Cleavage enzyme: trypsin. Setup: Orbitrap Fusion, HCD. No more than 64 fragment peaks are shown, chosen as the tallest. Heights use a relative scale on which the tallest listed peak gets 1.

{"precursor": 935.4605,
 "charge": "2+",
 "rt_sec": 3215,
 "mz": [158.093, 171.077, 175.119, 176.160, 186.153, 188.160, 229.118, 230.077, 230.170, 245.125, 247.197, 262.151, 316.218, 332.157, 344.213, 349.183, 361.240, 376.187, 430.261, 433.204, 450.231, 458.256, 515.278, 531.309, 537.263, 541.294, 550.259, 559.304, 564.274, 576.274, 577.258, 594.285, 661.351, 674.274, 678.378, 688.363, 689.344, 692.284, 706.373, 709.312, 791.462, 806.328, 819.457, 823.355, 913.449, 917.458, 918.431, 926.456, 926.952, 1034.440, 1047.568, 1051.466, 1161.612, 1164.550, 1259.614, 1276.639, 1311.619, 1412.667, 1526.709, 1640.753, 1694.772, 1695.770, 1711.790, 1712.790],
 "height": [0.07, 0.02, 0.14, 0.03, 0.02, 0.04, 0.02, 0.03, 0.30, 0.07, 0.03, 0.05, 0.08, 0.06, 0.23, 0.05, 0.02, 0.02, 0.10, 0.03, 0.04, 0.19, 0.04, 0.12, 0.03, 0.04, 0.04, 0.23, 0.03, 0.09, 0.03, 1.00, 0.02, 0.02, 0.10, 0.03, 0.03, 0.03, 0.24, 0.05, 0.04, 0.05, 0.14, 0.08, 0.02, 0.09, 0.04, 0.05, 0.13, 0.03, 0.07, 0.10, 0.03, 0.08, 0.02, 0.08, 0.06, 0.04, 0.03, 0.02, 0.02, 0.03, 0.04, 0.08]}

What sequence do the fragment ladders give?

The neutral mass calculated from the precursor m/z 935.4605 and charge 2+ is 1868.906 Da.

The y series is read from the C-terminus and starts from water plus a proton (19.018):
y1 175.119: +156.101 = R
y2 262.151: +87.032 = S
y3 349.183: +87.032 = S
y4 450.231: +101.048 = T
y5 537.263: +87.032 = S
y6 594.285: +57.022 = G
y7 709.312: +115.027 = D
y8 823.355: +114.043 = N
y10 1051.466: +228.111 = a gap, perhaps D + L/I, or E + V, or M + P
y11 1164.550: +113.084 = L/I
y12 1311.619: +147.069 = F
y13 1412.667: +101.048 = T
y14 1526.709: +114.042 = N
From the last y ion to the intact peptide (MH+): 343.20 = N with the terminal +229.16

b ions, from the N-terminus, starting at a proton (1.007):
b1 344.213: +343.206 = N with the terminal +229.16
b2 458.256: +114.043 = N
b3 559.304: +101.048 = T
b4 706.373: +147.069 = F
b5 819.457: +113.084 = L/I
b7 1047.568: +228.111 = a gap, perhaps D + L/I, or E + V, or M + P
b8 1161.612: +114.044 = N
b9 1276.639: +115.027 = D

From these steps alone: [+229.1629]-NNTFL[228.111 Da]NDGSTSSR. Read L as L or I.

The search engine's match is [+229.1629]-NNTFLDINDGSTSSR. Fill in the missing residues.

- DI: calculated 228.111, observed 228.111
Calculated mass 1868.907 Da; observed 1868.906 Da.

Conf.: 0.99
Ions assigned: y1-NH3 = 158.093, y1 = 175.119, int LD = 229.118, int ND = 230.077, intact tag = 230.170, y2-NH3 = 245.125, y2 = 262.151, a1 = 316.218, y3-NH3 = 332.157, b1 = 344.213, y3 = 349.183, int FLD = 376.187, a2 = 430.261, y4-NH3 = 433.204, y4 = 450.231, b2 = 458.256, a3 = 531.309, y5 = 537.263, b3-H2O = 541.294, b3 = 559.304, y6-H2O = 576.274, y6-NH3 = 577.258, y6 = 594.285, a4 = 678.378, b4-H2O = 688.363, b4-NH3 = 689.344, y7-NH3 = 692.284, b4 = 706.373, y7 = 709.312, a5 = 791.462, y8-NH3 = 806.328, b5 = 819.457, y8 = 823.355, b6-NH3 = 917.458, y9-H2O = 918.431, prec-H2O²⁺ = 926.456, prec-NH3²⁺ = 926.952, y10-NH3 = 1034.440, b7 = 1047.568, y10 = 1051.466, b8 = 1161.612, y11 = 1164.550, b9-NH3 = 1259.614, b9 = 1276.639, y12 = 1311.619, y13 = 1412.667, y14 = 1526.709